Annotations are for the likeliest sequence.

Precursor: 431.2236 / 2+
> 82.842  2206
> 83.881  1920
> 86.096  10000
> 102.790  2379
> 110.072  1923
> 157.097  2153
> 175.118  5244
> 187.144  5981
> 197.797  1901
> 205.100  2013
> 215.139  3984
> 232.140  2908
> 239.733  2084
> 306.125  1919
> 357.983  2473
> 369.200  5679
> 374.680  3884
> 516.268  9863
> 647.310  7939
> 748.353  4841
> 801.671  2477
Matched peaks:
* 175.118 = y1
* 232.140 = y2
* 369.200 = y3
* 516.268 = y4
* 647.310 = y5
* 748.353 = y6
* 374.680 = y6^2
* 215.139 = b2
* 187.144 = a2
* 86.096 = imm. L/I
* 110.072 = imm. H
First choice: LTMFHGR [0.99]
Mods: none
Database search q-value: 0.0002
Observed mass: 860.433 Da

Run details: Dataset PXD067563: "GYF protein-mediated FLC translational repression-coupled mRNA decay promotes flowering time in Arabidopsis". organism=Arabidopsis thaliana. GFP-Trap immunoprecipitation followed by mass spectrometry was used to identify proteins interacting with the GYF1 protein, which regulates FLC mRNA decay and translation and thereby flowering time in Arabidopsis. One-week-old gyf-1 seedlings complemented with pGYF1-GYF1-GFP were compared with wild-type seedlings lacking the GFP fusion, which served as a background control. The sample: material: seedlings; time: 1 week old; genotype: wild type; treatment: GFP-Trap pull-down; extract: GFP-Trap immunoprecipitate, on-bead digest. Digested with trypsin. Instrument and fragmentation method: Orbitrap Eclipse, HCD.